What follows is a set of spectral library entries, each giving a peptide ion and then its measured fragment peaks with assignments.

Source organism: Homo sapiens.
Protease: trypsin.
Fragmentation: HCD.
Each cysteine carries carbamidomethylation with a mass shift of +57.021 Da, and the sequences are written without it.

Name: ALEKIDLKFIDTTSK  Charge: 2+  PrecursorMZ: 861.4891
1369.68=10
1280.70=22 <y11>
1206.62=11
1168.62=12
1167.63=31 <y10>
1093.55=8
1052.59=13 <y9>
964.51=10
939.52=17 <y8>
811.42=18 <y7>
804.47=9
783.46=10 <b7>
704.91=14 <y12 2+>
670.38=15 <b6>
664.35=9 <y6>
555.35=23 <b5>
551.27=17 <y5>
537.34=9 <b5-H2O>
500.36=9
436.24=25 <y4>
371.23=10 <internal-LEK>
335.19=10 <y3>
314.17=15 <b3>
267.11=11
258.14=19 <internal-EK>
240.13=58 <internal-EK-H2O>
234.15=29 <y2>
210.02=8
199.18=10
185.13=42 <b2>
178.05=12
175.12=17
157.13=45 <a2>
147.11=20 <y1>
136.08=15
130.09=12 <y1-NH3>
129.10=100 <y1-H2O>
120.08=18 <imm F>
110.07=12
101.07=13
P(correct): 99%